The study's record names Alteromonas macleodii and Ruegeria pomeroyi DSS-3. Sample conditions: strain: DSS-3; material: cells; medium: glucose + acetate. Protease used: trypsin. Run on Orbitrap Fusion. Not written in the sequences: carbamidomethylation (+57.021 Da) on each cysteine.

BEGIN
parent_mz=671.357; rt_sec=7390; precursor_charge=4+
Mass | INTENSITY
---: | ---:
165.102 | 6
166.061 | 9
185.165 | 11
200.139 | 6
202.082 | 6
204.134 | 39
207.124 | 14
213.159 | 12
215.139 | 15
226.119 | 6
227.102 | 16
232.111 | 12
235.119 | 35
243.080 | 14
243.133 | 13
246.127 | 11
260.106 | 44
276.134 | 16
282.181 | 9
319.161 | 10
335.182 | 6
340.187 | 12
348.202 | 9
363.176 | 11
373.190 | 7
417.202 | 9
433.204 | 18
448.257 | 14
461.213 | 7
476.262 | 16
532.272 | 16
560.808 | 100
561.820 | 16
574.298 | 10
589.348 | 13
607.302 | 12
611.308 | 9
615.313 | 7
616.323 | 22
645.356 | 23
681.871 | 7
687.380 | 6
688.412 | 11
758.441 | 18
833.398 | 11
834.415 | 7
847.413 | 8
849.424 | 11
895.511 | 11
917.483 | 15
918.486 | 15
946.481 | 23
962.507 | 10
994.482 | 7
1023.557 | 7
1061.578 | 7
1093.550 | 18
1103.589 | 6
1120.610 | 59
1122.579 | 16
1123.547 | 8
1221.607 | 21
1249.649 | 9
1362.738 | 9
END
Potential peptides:
1. VCLPHPEIFQVLEPGAHLLVNDGK, probability 0.99
Modifications: only the fixed ones; Explained intensity: 79%; Backbone bonds with an ion: 18 of 23; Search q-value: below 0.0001; Source protein: Pyruvate kinase (pyk, Q5LMG3); Organism: Ruegeria pomeroyi; Residues whose order the peaks leave open: V1-C2, P4-H5, P6-E7, G15-A16, G23-K24
Peak labels: y11²⁺ 560.808; y11 1120.610; b2 260.106; y2 204.134; internal-PH 235.119; y6 645.356; b8 946.481; y12-H2O²⁺ 616.323; b10 1221.607; y4 433.204; y7 758.441; b9 1093.550; internal-FQ 276.134; internal-PGAHL 476.262; y5 532.272; internal-PE 227.102; internal-EI-CO 215.139; a8 918.486; internal-PH-CO 207.124; y8²⁺ 448.257; internal-PGAHLL 589.348; internal-EI 243.133; b5 607.302; internal-VL 213.159; a2 232.111; internal-PEI 340.187; b7 833.398; internal-VL-CO 185.165; internal-PGAH 363.176; internal-PHPEI 574.298; y3 319.161; y13 1362.738; y12 1249.649; b7²⁺ 417.202; b10²⁺ 611.308; internal-LPH 348.202; y10 1023.557; internal-PEIFQ 615.313; y13²⁺ 681.871; internal-PHPE 461.213; b3 373.190; y11-NH3 1103.589; internal-PGA 226.119